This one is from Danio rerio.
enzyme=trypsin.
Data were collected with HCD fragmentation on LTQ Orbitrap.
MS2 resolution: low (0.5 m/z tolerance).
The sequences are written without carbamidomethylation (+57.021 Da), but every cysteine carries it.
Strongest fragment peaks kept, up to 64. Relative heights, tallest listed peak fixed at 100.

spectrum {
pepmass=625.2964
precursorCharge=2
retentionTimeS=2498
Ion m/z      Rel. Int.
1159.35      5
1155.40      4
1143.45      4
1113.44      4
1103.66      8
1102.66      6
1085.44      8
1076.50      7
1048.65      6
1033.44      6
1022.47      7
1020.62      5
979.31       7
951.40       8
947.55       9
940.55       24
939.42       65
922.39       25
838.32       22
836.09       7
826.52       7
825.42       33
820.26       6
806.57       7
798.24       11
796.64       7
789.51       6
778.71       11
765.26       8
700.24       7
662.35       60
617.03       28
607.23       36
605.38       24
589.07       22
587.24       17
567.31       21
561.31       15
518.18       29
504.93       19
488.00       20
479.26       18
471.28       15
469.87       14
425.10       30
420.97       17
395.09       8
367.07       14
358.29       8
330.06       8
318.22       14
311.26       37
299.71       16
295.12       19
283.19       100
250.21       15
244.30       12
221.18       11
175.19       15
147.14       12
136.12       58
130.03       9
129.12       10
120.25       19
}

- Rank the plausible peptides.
  FYNYGSTVNGK
Posterior probability: 99%

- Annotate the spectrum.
  129.12 [y1-H2O], 136.12 [imm Y], 147.14 [y1], 283.19 [a2], 311.26 [b2], 318.22 [y3], 425.10 [b3], 518.18 [y5], 605.38 [y6], 662.35 [y7], 825.42 [y8], 826.52 [y8 M+1], 922.39 [y9-NH3], 939.42 [y9], 940.55 [y9 M+1], 1102.66 [y10]

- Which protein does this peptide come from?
  Uncharacterized protein isoform X1 (a2m3h, A0AC58J087), residues 403 to 413 (other genes whose proteins hold it: 3).

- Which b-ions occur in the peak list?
  b2 and b3.